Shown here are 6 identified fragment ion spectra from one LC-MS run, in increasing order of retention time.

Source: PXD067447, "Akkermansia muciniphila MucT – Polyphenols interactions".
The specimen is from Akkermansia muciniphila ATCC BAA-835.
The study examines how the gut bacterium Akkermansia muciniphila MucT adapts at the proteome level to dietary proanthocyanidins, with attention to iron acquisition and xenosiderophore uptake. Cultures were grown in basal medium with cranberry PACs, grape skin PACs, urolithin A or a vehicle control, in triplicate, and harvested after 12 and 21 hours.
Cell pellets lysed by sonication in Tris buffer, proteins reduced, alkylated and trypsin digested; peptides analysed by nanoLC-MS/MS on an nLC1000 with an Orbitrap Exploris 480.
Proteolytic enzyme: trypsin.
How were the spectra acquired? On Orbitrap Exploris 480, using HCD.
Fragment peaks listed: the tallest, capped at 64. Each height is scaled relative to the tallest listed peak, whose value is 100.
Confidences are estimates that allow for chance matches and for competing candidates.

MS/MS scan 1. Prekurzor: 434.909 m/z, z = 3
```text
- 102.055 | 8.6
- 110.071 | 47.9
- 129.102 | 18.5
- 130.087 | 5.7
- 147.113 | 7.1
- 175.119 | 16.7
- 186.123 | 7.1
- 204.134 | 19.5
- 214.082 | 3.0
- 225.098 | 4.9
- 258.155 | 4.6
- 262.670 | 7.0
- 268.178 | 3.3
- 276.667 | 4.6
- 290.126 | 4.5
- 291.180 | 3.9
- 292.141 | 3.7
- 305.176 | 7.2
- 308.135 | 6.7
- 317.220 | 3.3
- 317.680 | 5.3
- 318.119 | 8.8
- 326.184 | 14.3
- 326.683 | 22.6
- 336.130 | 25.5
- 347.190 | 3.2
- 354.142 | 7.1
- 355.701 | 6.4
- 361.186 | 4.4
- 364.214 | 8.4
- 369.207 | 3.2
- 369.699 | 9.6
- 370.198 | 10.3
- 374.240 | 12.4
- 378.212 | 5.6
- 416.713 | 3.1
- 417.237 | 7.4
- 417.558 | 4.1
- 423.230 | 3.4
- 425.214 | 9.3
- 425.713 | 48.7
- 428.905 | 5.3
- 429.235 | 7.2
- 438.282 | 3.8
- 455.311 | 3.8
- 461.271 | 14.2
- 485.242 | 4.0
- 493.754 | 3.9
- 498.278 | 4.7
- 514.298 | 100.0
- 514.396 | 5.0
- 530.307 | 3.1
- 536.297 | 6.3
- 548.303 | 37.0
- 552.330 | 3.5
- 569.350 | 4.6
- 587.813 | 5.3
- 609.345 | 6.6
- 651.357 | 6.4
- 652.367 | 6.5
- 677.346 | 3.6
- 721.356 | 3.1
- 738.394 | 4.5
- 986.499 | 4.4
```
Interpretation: KRLGNGESSGLGK
Posterior probability: 99%
Calculated monoisotopic mass: 1301.7052 Da; From protein: Large ribosomal subunit protein uL15 (rplO, B2UQM8); Precursor neutral mass: 1301.705 Da
Interpreted peaks:
  102.055 E immonium
  129.102 y1-H2O
  130.087 y1-NH3
  147.113 y1
  186.123 y2-H2O
  204.134 y2
  268.178 b2-NH3
  276.667 b5-NH3^2
  305.176 b6-NH3^2
  317.220 y3
  369.207 b7-H2O^2
  369.699 b7-NH3^2
  374.240 y4
  378.212 b7^2
  428.905 prec-H2O^3
  429.235 prec-NH3^3
  438.282 b4-NH3
  455.311 b4
  461.271 y5
  485.242 b10-NH3^2
  493.754 b10^2
  548.303 y6
  552.330 b5-NH3
  569.350 b5
  587.813 y12^2
  609.345 b6-NH3
  677.346 y7
  738.394 b7-NH3
  986.499 b10

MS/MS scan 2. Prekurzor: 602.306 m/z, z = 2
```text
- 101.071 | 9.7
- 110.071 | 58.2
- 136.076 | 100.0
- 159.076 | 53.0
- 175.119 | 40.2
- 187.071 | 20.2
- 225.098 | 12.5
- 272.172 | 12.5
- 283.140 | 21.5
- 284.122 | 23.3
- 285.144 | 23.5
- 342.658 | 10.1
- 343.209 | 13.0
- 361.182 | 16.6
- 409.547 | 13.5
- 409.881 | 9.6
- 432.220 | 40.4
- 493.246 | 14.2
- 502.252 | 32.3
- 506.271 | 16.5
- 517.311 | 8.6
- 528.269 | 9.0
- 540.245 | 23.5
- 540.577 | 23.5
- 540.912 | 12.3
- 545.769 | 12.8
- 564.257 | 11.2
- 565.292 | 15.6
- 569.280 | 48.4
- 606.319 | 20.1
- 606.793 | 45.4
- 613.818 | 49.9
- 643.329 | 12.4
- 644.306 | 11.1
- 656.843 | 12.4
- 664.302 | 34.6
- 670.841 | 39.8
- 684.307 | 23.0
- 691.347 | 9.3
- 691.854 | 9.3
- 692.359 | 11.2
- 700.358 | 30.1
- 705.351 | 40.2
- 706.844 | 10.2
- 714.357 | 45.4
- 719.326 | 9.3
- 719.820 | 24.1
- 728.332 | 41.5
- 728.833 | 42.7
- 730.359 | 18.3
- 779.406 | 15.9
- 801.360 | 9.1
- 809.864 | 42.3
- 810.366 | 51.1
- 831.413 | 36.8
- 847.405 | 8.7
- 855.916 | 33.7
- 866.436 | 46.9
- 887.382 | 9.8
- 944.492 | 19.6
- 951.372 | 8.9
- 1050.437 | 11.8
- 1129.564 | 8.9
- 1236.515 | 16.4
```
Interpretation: LSHSFDQTLR
Posterior probability: 90%
Calculated monoisotopic mass: 1202.6044 Da; From protein: Uncharacterized protein (Amuc_1412, B2UKW2); Precursor neutral mass: 1202.597 Da
Interpreted peaks:
  101.071 Q immonium
  110.071 H immonium
  175.119 y1
  493.246 y8-H2O^2
  502.252 y8^2
  517.311 y4
  545.769 y9^2
  779.406 y6
  866.436 y7
Probably co-isolated: DAYQDSRDAVDHAADR (3+, m/z 602.27): b2 187.071, y3 361.182, y4 432.220, y5 569.280, y6 684.307, b11 1236.515

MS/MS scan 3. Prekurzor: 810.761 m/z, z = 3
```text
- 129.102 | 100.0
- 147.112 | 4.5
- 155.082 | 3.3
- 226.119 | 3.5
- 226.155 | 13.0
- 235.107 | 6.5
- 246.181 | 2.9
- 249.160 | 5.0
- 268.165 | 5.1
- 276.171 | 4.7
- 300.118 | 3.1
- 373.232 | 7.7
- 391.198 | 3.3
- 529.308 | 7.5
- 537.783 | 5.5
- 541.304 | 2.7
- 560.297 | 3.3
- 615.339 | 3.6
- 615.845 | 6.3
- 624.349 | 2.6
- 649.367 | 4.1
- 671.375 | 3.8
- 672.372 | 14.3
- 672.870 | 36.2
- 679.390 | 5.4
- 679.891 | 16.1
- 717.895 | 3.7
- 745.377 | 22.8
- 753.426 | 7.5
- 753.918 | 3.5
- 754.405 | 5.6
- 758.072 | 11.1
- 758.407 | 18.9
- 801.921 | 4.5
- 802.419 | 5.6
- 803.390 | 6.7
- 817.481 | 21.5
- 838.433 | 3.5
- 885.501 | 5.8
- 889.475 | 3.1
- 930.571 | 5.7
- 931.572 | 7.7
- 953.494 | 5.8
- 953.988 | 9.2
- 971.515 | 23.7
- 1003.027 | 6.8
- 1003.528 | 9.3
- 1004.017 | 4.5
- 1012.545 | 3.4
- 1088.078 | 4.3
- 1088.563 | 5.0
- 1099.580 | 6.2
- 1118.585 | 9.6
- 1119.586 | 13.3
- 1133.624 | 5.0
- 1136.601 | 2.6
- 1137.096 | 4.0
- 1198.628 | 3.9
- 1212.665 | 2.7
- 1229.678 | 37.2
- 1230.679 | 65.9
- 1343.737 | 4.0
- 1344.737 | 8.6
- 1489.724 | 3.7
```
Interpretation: ASPGLVENLDVHVSSYGSVMKLK
Posterior probability: 90%
Calculated monoisotopic mass: 2429.2624 Da; From protein: Ribosome-recycling factor (frr, B2UKL9); Precursor neutral mass: 2429.261 Da
Interpreted peaks:
  129.102 y1-H2O
  147.112 y1
  717.895 y13^2
  758.072 y21^3
  758.407 y21^3 isotope
  953.494 y17^2
  953.988 y17^2 isotope
  1003.027 y18^2
  1003.528 y18^2 isotope
  1012.545 y9
  1088.078 y20^2
  1099.580 y10
  1136.601 y21^2
  1137.096 y21^2 isotope
  1198.628 y11
Probably co-isolated: DFKPSDLPPYTLVK (2+, m/z 810.44): y2 246.181, b3 391.198, b7 803.390, y7 817.481, y8 930.571, y11 1229.678

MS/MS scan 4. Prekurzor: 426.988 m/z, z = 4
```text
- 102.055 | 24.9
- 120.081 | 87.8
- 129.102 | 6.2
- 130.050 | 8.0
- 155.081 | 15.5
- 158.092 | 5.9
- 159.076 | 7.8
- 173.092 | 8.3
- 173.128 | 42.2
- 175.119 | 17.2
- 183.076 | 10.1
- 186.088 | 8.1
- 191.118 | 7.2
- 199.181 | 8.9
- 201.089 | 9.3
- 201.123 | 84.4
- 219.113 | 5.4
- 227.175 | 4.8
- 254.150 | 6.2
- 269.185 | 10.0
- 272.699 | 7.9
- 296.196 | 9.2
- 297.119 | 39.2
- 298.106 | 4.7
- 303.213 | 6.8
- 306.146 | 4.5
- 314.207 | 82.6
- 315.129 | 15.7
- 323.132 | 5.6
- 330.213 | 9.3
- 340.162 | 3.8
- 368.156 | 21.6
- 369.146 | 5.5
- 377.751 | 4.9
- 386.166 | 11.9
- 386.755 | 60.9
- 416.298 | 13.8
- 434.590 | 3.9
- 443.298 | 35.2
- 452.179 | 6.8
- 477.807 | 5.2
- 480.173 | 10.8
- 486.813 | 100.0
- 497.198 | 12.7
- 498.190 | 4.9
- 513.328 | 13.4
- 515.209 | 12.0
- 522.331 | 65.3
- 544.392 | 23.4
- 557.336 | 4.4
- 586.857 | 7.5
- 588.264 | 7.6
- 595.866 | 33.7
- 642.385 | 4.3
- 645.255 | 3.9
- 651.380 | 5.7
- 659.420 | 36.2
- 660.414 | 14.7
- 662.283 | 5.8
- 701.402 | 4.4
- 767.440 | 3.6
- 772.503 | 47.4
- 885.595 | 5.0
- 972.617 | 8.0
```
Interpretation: EANAEFASILDKLKR
Posterior probability: 99%
Calculated monoisotopic mass: 1703.9206 Da; From protein: 3-deoxy-D-manno-octulosonic acid transferase (Amuc_0474, B2UNU2); Precursor neutral mass: 1703.923 Da
Interpreted peaks:
  102.055 a1
  120.081 F immonium
  158.092 y1-NH3
  159.076 int. AS
  173.092 a2
  173.128 int. SI-CO
  175.119 y1
  183.076 b2-H2O
  186.088 int. AN
  191.118 int. FA-CO
  199.181 int. IL-CO
  201.089 b2
  201.123 int. SI
  219.113 int. FA
  227.175 int. IL
  272.699 y4^2
  296.196 int. SIL-H2O
  297.119 b3-H2O
  298.106 b3-NH3
  303.213 y2
  306.146 int. FAS
  314.207 int. SIL
  315.129 b3
  330.213 y5^2
  368.156 b4-H2O
  377.751 y6-H2O^2
  386.166 b4
  386.755 y6^2
  416.298 y3
  443.298 y7^2
  477.807 y8-H2O^2
  486.813 y8^2
  497.198 b5-H2O
  513.328 y9-H2O^2
  515.209 b5
  522.331 y9^2
  544.392 y4
  586.857 y10-H2O^2
  595.866 y10^2
  645.255 b6-NH3
  651.380 y11-H2O^2
  659.420 y5
  662.283 b6
  772.503 y6
  885.595 y7
  972.617 y8

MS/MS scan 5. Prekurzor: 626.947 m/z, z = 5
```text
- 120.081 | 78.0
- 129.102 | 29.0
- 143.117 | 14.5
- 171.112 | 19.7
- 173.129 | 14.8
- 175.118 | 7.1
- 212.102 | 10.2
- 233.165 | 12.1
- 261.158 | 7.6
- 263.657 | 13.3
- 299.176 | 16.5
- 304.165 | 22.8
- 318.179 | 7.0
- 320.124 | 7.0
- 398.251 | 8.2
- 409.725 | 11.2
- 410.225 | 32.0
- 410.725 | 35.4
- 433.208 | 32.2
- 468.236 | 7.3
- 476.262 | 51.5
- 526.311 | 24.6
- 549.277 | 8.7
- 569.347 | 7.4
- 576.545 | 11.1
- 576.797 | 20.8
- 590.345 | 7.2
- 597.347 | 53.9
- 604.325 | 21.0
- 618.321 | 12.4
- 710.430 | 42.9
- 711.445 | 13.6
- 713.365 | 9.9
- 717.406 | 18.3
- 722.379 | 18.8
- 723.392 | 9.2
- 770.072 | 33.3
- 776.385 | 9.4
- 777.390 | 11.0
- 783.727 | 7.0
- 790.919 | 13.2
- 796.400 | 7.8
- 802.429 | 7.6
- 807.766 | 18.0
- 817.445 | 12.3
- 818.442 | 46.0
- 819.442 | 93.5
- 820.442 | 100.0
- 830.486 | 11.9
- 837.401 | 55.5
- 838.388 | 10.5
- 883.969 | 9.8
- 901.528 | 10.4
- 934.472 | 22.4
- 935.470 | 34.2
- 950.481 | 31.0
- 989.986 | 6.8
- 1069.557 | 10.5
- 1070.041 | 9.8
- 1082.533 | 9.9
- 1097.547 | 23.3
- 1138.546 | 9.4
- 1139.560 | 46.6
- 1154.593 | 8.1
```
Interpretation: RIQQALLGLDSDESVKKNSFAILQGLMR
Posterior probability: 90%
Calculated monoisotopic mass: 3129.6969 Da; From protein: Non-specific serine/threonine protein kinase (Amuc_1769, B2UMN1); Precursor neutral mass: 3129.699 Da
Interpreted peaks:
  120.081 F immonium
  175.118 y1
  263.657 b4^2
  299.176 b5^2
  398.251 b3
  476.262 y4
  526.311 b4
  569.347 a5
  597.347 b5
  604.325 y5
  710.430 b6
  713.365 y19^3
  717.406 y6
  770.072 y21^3
  807.766 y22^3
  830.486 y7
  901.528 y8
  1069.557 y19^2
  1154.593 y21^2
Probably co-isolated: GVFLDFADEIK (2+, m/z 627.33): b3 304.165, y7 837.401, y8 950.481, y9 1097.547

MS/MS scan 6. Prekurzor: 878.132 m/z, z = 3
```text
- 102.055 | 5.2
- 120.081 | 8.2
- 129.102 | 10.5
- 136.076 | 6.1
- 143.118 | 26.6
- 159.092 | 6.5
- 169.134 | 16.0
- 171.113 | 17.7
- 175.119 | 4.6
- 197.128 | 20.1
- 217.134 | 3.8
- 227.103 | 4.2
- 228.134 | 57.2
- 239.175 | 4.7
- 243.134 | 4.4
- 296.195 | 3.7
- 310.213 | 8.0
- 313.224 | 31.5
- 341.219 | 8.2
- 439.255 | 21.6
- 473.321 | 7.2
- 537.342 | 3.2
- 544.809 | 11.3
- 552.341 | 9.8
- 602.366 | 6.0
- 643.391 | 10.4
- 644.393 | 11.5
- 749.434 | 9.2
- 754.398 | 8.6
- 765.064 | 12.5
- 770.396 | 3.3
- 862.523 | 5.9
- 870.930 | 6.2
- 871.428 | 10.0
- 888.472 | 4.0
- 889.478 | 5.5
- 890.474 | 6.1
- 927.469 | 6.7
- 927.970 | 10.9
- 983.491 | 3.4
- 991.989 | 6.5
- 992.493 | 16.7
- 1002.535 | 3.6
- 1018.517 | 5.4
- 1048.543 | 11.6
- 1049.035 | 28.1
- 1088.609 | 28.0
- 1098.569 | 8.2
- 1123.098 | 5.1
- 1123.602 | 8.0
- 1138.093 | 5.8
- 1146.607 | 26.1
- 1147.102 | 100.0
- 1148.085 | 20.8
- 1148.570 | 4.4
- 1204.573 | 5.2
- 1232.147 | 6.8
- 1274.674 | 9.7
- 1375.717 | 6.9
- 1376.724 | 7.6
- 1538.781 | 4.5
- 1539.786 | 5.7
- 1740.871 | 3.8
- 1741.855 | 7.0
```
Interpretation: GLGLPVIEISDYTGEPELFEGRLK
Posterior probability: 99%
Calculated monoisotopic mass: 2631.3796 Da; From protein: Bifunctional purine biosynthesis protein PurH (purH, B2URE6); Precursor neutral mass: 2631.374 Da
Interpreted peaks:
  102.055 E immonium
  120.081 F immonium
  129.102 y1-H2O
  136.076 Y immonium
  143.118 a2
  171.113 b2
  228.134 b3
  310.213 int. LPV
  313.224 a4
  341.219 b4
  439.255 int. PVIE
  473.321 y4
  537.342 b6
  544.809 y9^2
  552.341 int. PVIEI
  602.366 y5
  749.434 y6
  862.523 y7
  870.930 y15^2
  871.428 y15^2 isotope
  927.469 y16^2
  927.970 y16^2 isotope
  983.491 y17-NH3^2
  991.989 y17^2
  1048.543 y18^2
  1088.609 y9
  1138.093 y20-NH3^2
  1146.607 y20^2
  1274.674 y11
  1375.717 y12
  1376.724 y12 isotope
  1538.781 y13
  1539.786 y13 isotope
  1740.871 y15